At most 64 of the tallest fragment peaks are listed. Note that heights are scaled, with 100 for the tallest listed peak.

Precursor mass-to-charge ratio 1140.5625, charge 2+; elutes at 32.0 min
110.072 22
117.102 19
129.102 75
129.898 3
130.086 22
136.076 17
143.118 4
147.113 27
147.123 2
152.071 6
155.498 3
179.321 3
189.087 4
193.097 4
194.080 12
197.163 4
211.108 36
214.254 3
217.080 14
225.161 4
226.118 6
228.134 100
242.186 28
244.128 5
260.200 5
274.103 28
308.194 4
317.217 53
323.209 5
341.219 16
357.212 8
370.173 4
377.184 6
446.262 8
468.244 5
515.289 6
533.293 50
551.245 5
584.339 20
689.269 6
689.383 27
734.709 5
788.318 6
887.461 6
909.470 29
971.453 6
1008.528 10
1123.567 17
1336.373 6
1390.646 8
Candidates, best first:
1. VQLKDGSYHEDVGYGVSEGLK [99%]
Monoisotopic mass: 2279.1070 Da
Share of listed intensity explained: 82%
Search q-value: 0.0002
Protein match: DNA repair protein RAD52 homolog (RAD52, P43351)
Residues: 113-133
Taxon: Homo sapiens
Observed mass: 2279.110 Da
Residues the ladder does not order: V1-Q2, K4-D5, G6-E10, G13-Y14, G15-V16
Peak labels:
110.072: Imm-H
129.102: y(1)-18
130.086: y(1)-17
136.076: Imm-Y
147.113: y(1)
189.087: internal-SE-28
211.108: b(2)-17
217.080: internal-SE
228.134: b(2)
242.186: y(2)-18
244.128: internal-KD
260.200: y(2)
274.103: internal-SEG
317.217: y(3)
323.209: b(3)-18
341.219: b(3)
357.212: internal-LKD
377.184: internal-VGYG
446.262: y(4)
533.293: y(5)
584.339: b(5)
689.383: y(7)
909.470: y(9)
1008.528: y(10)
1123.567: y(11)

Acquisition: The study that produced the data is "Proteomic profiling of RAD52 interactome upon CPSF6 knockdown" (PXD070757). The sample is from Homo sapiens. Conditions of this sample: strain: HEK293T; material: cells; treatment: RAD52-FLAG bait; extract: anti-FLAG immunoprecipitation. Digested with trypsin. Run on Q Exactive, fragmented with HCD.